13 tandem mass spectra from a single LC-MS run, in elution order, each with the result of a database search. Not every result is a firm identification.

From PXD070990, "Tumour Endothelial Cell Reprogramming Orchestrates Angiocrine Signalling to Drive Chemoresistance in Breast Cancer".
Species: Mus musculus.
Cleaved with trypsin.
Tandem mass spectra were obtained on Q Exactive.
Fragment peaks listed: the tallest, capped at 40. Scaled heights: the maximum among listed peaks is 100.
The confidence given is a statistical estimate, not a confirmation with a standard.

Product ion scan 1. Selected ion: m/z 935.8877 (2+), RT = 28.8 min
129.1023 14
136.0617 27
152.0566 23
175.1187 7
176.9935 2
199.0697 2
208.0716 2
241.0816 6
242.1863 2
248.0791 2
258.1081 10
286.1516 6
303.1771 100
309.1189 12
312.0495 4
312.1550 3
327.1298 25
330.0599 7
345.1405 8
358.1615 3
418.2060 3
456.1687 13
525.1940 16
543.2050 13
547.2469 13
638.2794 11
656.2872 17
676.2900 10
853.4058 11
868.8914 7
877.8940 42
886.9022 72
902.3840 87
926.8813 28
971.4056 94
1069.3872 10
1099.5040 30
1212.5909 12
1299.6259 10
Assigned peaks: y1 +R = 175.1187, y2 +Q = 303.1771, y3 +D = 418.2060, y4 +E = 547.2469, y5 +E = 676.2900, y7 +PE = 902.3840, y8 +S[Phospho] = 1069.3872, b3 +ESQ = 345.1405, y2-NH3 = 286.1516, y8-H3PO4 = 971.4056, y9-H3PO4 = 1099.5040, y10-H3PO4 = 1212.5909, y11-H3PO4 = 1299.6259, b2-H2O = 199.0697, b3-H2O = 327.1298, b4-H2O = 456.1687, b5-H2O = 543.2050, b6-H2O = 656.2872, p-H3PO4(2+) = 886.9022, p-H2O(2+) = 926.8813, int LK = 242.1863, int QE = 258.1081
Candidate: ESQESLKS[Phospho]PEEEDQR
Assignment confidence: confident, 99%
Neutral mass: 1869.761 Da

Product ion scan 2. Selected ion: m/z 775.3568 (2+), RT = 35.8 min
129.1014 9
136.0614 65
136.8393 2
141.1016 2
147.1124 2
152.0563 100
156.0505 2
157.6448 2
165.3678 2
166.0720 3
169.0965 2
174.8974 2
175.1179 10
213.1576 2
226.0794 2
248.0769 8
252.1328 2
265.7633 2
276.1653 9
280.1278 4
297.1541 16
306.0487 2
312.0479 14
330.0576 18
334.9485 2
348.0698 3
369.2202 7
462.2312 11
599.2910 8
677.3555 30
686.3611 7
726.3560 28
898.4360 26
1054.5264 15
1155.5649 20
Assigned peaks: y1 +R = 175.1179, y2 +T = 276.1653, y4 +GE = 462.2312, y5 +H = 599.2910, y8 +GEL = 898.4360, y10 +GV = 1054.5264, y11 +T = 1155.5649, b2-H3PO4 = 169.0965, b3-H3PO4 = 297.1541, p-H3PO4(2+) = 726.3560
Candidate: S[Phospho]VQTGVGELHGETR
Assignment confidence: confident, 99%
Neutral mass: 1548.699 Da

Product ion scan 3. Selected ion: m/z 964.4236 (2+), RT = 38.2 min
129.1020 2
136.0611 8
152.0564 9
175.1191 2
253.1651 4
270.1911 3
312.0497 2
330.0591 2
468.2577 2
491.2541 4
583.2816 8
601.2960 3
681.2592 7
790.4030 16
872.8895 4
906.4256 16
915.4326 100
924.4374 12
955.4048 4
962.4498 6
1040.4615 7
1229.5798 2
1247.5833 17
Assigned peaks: y1 +R = 175.1191, y4 +TQS = 491.2541, y7 +LGE = 790.4030, y9 +GD = 962.4498, y12 +GVE = 1247.5833, b2 +LR = 270.1911, b5 +S[Phospho]ED = 681.2592, y12-H2O = 1229.5798, b2-NH3 = 253.1651, b4-H3PO4 = 468.2577, b5-H3PO4 = 583.2816, b10-H3PO4 = 1040.4615, p-H3PO4(2+) = 915.4326
Candidate: LRS[Phospho]EDGVEGDLGETQSR
Assignment confidence: probable, 90%
Neutral mass: 1926.833 Da

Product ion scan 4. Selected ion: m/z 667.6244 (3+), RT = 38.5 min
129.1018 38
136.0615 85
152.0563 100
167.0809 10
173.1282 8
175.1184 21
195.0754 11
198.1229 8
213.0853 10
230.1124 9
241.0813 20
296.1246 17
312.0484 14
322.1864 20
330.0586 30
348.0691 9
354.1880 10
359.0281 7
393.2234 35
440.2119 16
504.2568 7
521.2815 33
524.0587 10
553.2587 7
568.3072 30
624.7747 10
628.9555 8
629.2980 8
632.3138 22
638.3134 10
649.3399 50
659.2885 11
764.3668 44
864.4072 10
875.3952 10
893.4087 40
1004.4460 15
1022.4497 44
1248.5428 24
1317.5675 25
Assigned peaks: y1 +R = 175.1184, y2 +F = 322.1864, y3 +A = 393.2234, y4 +Q = 521.2815, y5 +Q = 649.3399, y6 +D = 764.3668, y7 +E = 893.4087, y8 +E = 1022.4497, y10 +PE = 1248.5428, y10(2+) = 624.7747, y4-NH3 = 504.2568, y5-NH3 = 632.3138, y7-H2O = 875.3952, y8-H2O = 1004.4460, y11-H3PO4 = 1317.5675, y11-H3PO4(2+) = 659.2885, b2-NH3 = 241.0813, b4-H2O = 440.2119, b5-H2O = 568.3072, a2 = 230.1124
Candidate: QESLKS[Phospho]PEEEDQQAFR
Assignment confidence: likely, 70%
Close rivals: QES[Phospho]LKSPEEEDQQAFR, unlikely, 30%
The doubt is over which residue is modified.
Neutral mass: 1999.851 Da

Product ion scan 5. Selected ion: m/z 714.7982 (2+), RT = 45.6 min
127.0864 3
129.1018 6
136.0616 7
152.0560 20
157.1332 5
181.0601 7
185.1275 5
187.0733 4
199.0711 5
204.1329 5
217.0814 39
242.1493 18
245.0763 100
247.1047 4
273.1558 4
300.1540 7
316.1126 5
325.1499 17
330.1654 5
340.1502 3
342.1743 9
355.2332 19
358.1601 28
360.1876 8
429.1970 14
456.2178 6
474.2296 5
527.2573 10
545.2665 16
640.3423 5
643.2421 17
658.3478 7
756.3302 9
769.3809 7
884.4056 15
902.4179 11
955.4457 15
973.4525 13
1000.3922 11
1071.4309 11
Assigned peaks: y2 +GK = 204.1329, y6 = 643.2421, y7 +I = 756.3302, y9 +DE = 1000.3922, y10 +A = 1071.4309, b2 +DE = 245.0763, b3 +L = 358.1601, b4 +A = 429.1970, y1-H2O = 129.1018, y3-H3PO4 = 273.1558, y4-H3PO4 = 360.1876, y5-H3PO4 = 474.2296, y6-H3PO4 = 545.2665, y7-H3PO4 = 658.3478, y9-H3PO4 = 902.4179, y10-H3PO4 = 973.4525, b3-H2O = 340.1502, a2 = 217.0814, a3 = 330.1654, int LA-CO = 157.1332, int LA = 185.1275, int LAD = 300.1540, int ADE = 316.1126
Candidate: DELADEIANSS[Phospho]GK
Assignment confidence: probable, 85%
Close rivals: DELADEIANS[Phospho]SGK, unlikely, 15%
The doubt is over which residue is modified.
Neutral mass: 1427.582 Da

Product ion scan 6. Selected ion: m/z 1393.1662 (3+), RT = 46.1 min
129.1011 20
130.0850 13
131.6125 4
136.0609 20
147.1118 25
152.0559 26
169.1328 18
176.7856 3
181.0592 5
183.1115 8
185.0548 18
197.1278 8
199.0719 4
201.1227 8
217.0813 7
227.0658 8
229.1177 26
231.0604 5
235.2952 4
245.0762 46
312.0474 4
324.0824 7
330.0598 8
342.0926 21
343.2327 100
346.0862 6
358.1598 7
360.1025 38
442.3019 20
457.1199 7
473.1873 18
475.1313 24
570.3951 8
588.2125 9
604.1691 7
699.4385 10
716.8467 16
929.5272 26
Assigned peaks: y1 +K = 147.1118, y3 +PV = 343.2327, y4 +V = 442.3019, y5 +K = 570.3951, y6 +E = 699.4385, y8 +TE = 929.5272, b2 +LD = 229.1177, b3 +E = 358.1598, b4 +D = 473.1873, b5 +D = 588.2125, y1-H2O = 129.1011, y1-NH3 = 130.0850, a2 = 201.1227, int VP-CO = 169.1328, int VP = 197.1278, int DE-CO = 217.0813, int DE-H2O = 227.0658, int DD = 231.0604, int DE = 245.0762, int DED-H2O = 342.0926, int DDD = 346.0862, int DED = 360.1025, int DEDD = 475.1313
Candidate: LDEDDEDDDEDDEDDEDDDDDDFDEEETEEKVPVK
Assignment confidence: probable, 90%
Neutral mass: 4176.477 Da

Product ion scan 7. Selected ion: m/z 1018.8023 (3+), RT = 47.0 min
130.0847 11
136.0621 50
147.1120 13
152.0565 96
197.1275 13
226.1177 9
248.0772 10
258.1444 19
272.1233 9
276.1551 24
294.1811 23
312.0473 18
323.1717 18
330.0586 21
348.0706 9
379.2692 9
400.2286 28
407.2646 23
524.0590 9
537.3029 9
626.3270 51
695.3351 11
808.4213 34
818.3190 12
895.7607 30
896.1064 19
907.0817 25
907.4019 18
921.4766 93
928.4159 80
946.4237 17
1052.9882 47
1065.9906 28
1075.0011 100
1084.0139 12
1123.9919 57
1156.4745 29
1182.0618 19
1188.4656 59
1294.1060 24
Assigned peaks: y3 +PQR = 400.2286, y5 +PE = 626.3270, y16(2+) = 946.4237, y19(2+) +PEE = 1123.9919, b3 +VGD = 272.1233, b7 = 695.3351, b8 +L = 808.4213, y19-H3PO4(2+) = 1075.0011, y21-H3PO4(2+) = 1182.0618, int PPQ = 323.1717, int PPQTL = 537.3029
Candidate: VGDPPQTLPEEPMEVQGAERTS[Phospho]PEPQR
Assignment confidence: likely, 80%
Close rivals: VGDPPQTLPEEPMEVQGAERT[Phospho]SPEPQR, unlikely, 10%
The doubt is over which residue is modified.
Neutral mass: 3053.385 Da

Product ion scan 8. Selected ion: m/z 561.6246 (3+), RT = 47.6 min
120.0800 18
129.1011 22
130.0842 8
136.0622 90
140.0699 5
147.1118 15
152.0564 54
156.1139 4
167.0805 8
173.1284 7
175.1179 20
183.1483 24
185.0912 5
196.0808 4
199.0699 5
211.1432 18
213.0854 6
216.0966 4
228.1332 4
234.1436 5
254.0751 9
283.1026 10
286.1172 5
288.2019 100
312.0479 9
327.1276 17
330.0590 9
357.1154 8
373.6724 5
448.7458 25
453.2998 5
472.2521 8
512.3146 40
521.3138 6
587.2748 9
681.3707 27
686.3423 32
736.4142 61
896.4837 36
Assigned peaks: y1 +K = 147.1118, y2 +S = 234.1436, y4 +TH = 472.2521, y6 +VD = 686.3423, y8 +PL = 896.4837, y8(2+) = 448.7458, b5 = 587.2748, y1-H2O = 129.1011, y1-NH3 = 130.0842, b2-H2O = 213.0854, b3-H2O = 327.1276
Candidate: ETNLESLPLVDTHSK
Assignment confidence: probable, 90%
Neutral mass: 1681.852 Da

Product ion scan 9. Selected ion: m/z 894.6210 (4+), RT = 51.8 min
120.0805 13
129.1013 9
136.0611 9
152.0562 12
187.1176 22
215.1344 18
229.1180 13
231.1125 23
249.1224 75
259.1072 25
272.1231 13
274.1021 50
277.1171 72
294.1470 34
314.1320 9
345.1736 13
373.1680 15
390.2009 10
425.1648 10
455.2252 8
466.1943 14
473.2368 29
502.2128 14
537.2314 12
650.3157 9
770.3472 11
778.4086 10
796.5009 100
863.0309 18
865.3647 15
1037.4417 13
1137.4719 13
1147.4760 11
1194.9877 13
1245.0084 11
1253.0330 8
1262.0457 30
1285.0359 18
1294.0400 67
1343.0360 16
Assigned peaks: y2 +M[Oxidation]K = 294.1470, y4 +GD = 466.1943, y5 +A = 537.2314, y6 +L = 650.3157, y7 +K = 778.4086, y23(2+) = 1343.0360, b2 +EF = 277.1171, b3 +I = 390.2009, y1-H2O = 129.1013, y3-CH4SO = 345.1736, y15-H3PO4(2+) = 865.3647, y20-H3PO4(2+) = 1137.4719, y21-H3PO4(2+) = 1194.9877, y23-H3PO4(2+) = 1294.0400, b2-H2O = 259.1072, b4-H2O = 473.2368, a2 = 249.1224, int VE = 229.1180, int GDV = 272.1231, int TGD = 274.1021, int PTD = 314.1320, int EDK = 373.1680, int EEDK = 502.2128, imm(F) = 120.0805
Candidate: EFITGDVEPTDAESAWHS[Phospho]ENEEEDKLAGDM[Oxidation]K
Assignment confidence: probable, 85%
Close rivals: EFITGDVEPTDAES[Phospho]AWHSENEEEDKLAGDM[Oxidation]K, unlikely, 5%
The doubt is over which residue is modified.
Neutral mass: 3574.455 Da

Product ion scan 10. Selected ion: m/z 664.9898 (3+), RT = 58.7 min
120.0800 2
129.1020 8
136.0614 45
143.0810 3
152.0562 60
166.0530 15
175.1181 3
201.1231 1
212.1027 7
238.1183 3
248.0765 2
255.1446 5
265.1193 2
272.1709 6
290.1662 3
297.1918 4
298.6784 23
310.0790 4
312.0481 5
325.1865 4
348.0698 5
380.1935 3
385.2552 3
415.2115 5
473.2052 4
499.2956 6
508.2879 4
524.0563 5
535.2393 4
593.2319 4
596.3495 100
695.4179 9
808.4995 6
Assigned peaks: y1 +R = 175.1181, y2 +P = 272.1709, y3 +L = 385.2552, y4 +N = 499.2956, y5 +P = 596.3495, y5(2+) = 298.6784, y6 +V = 695.4179, y7 +L = 808.4995, b2 +AA = 143.0810, b3 +S[Phospho] = 310.0790, b11(2+) = 593.2319, y2-NH3 = 255.1446, y5-NH3(2+) = 290.1662, b3-H3PO4 = 212.1027, b5-H3PO4 = 380.1935, b6-H3PO4 = 508.2879, int PAK = 297.1918, int PNL = 325.1865
Candidate: AAS[Phospho]PAKPSS[Phospho]LDLVPNLPR
Assignment confidence: likely, 65%
Close rivals: AAS[Phospho]PAKPS[Phospho]SLDLVPNLPR, unlikely, 35%
The doubt is over which residue is modified.
Neutral mass: 1991.948 Da

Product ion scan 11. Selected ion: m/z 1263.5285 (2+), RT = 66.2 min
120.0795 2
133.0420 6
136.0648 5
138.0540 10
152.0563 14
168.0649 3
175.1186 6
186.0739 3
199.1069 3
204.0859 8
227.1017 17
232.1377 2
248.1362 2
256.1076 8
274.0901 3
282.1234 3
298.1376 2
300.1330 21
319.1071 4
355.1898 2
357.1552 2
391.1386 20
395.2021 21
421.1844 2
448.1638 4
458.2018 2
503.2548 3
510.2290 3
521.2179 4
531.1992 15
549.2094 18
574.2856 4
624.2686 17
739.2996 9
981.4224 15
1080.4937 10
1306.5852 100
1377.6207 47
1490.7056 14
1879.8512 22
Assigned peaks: y1 +R = 175.1186, y2 +G = 232.1377, y3 +Y = 395.2021, y4 +D = 510.2290, y5 +N = 624.2686, y6 +D = 739.2996, y8 +LE = 981.4224, y9 +V = 1080.4937, y11 +PE = 1306.5852, y12 +A = 1377.6207, y13 +L = 1490.7056, y16 +PEY = 1879.8512, b3-H3PO4 = 391.1386, b4-H3PO4 = 448.1638, b5-H3PO4 = 549.2094, int TP = 199.1069, int PE = 227.1017, int APE = 298.1376, int C[Carbamidomethyl]GT = 319.1071, int PEYLA = 574.2856, imm(F) = 120.0795, imm(C(cam)) = 133.0420
Candidate: T[Phospho]FC[Carbamidomethyl]GTPEYLAPEVLEDNDYGR
Assignment confidence: likely, 80%
Close rivals: TFC[Carbamidomethyl]GT[Phospho]PEYLAPEVLEDNDYGR, unlikely, 15%
The doubt is over which residue is modified.
Neutral mass: 2525.042 Da

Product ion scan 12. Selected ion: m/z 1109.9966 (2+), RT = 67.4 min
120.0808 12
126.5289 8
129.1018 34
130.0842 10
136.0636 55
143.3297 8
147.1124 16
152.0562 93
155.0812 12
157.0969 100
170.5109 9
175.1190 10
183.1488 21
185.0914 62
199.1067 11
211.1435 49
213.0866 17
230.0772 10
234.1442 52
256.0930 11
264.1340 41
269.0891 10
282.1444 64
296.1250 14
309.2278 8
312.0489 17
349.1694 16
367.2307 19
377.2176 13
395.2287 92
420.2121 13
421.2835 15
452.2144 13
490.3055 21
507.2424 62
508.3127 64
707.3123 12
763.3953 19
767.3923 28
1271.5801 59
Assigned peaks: y1 +K = 147.1124, y2 +S = 234.1442, y3 +D = 349.1694, y4 +A = 420.2121, y5 +S = 507.2424, y7 +FL = 767.3923, y11 = 1271.5801, b2 +SP = 185.0914, b3 +P = 282.1444, b4 +L = 395.2287, b5 +L = 508.3127, y1-H2O = 129.1018, y1-NH3 = 130.0842, b3-H2O = 264.1340, b4-H2O = 377.2176, b5-H2O = 490.3055, b8-H2O = 763.3953, a2 = 157.0969, a4 = 367.2307, int PL-CO = 183.1488, int PL = 211.1435, int PPLL = 421.2835, imm(F) = 120.0808
Candidate: SPPLLGSES[Phospho]PYEDFLSADSK
Assignment confidence: likely, 70%
Close rivals: SPPLLGS[Phospho]ESPYEDFLSADSK, unlikely, 30%
The doubt is over which residue is modified.
Neutral mass: 2217.979 Da

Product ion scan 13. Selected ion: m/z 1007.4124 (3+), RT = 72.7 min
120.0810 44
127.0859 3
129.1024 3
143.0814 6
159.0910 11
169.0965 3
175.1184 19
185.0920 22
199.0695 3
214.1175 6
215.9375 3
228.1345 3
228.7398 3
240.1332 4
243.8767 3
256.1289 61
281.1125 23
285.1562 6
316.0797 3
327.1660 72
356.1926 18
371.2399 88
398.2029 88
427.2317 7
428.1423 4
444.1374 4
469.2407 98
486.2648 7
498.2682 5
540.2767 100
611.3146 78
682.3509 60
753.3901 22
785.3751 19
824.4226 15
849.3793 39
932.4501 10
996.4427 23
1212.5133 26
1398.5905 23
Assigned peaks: y1 +R = 175.1184, y3 +PV = 371.2399, y4 +D = 486.2648, y7 +SM[Oxidation]E = 849.3793, y8 +F = 996.4427, y10 +DT = 1212.5133, y12 +DA = 1398.5905, b2 +[Acetyl]-AA = 185.0920, b3 +A = 256.1289, b4 +A = 327.1660, b5 +A = 398.2029, b6 +A = 469.2407, b7 +A = 540.2767, b8 +A = 611.3146, b9 +A = 682.3509, b10 +A = 753.3901, b11 +A = 824.4226, y7-CH4SO = 785.3751, y8-CH4SO = 932.4501, a3 = 228.1345, int AA = 143.0814, int AAA = 214.1175, int AAAA = 285.1562, imm(F) = 120.0810, imm(W) = 159.0910
Candidate: [Acetyl]-AAAAAAAAAAAAGDS[Phospho]DSWDADTFSM[Oxidation]EDPVR
Assignment confidence: possible, 50%
Close rivals: [Acetyl]-AAAAAAAAAAAAGDSDS[Phospho]WDADTFSM[Oxidation]EDPVR, possible, 50%
The doubt is over which residue is modified.
Neutral mass: 3019.215 Da